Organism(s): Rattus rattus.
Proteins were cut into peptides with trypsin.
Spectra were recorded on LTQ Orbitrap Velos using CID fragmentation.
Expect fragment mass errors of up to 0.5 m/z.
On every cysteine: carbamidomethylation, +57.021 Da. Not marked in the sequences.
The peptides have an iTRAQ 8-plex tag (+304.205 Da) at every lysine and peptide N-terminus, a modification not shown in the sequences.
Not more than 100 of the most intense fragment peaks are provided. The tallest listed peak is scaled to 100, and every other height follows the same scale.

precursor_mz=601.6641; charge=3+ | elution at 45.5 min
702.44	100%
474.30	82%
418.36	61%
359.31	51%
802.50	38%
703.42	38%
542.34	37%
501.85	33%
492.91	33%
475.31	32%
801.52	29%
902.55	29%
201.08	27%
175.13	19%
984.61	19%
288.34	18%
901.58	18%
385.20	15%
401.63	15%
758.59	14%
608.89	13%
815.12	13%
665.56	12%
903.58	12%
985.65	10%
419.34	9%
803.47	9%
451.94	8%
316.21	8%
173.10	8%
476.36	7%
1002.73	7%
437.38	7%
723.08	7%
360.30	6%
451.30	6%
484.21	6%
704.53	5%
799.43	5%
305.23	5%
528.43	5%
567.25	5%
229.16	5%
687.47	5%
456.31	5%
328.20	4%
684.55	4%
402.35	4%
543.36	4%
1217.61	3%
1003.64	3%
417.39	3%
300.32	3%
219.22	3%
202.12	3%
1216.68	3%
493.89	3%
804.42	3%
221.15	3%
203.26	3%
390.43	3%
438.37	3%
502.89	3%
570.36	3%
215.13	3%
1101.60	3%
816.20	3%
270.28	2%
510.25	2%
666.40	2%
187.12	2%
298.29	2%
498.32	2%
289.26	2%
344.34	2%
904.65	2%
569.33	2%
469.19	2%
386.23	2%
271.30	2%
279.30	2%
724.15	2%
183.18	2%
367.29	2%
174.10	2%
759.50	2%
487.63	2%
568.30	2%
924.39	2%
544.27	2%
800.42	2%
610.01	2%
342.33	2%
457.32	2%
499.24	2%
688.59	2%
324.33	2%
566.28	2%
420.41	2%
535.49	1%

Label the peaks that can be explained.
y6 702.44
y4 474.30
b1 418.36
y3 359.31
b5 802.50
y6 isotope 703.42
b8-H2O++ 542.34
y7 801.52
y8 902.55
y1 175.13
b7-H2O or y9-NH3 984.61
y2 288.34
b6 901.58
y7++ 401.63
b12++ 758.59
b9++ 608.89
b13++ 815.12
b10++ 665.56
y8 isotope 903.58
b1 isotope 419.34
b5 isotope 803.47
y8++ 451.94
b7 1002.73
b11++ 723.08
y3 isotope 360.30
b4 687.47
y4-H2O 456.31
b7 isotope 1003.64
b9 1216.68
a1 390.43
y5-NH3 570.36
b8 1101.60
y2-H2O 270.28
b4 isotope 688.59

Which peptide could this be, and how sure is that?
LGPDDVTVDIDAIR
Match confidence: firm, 99%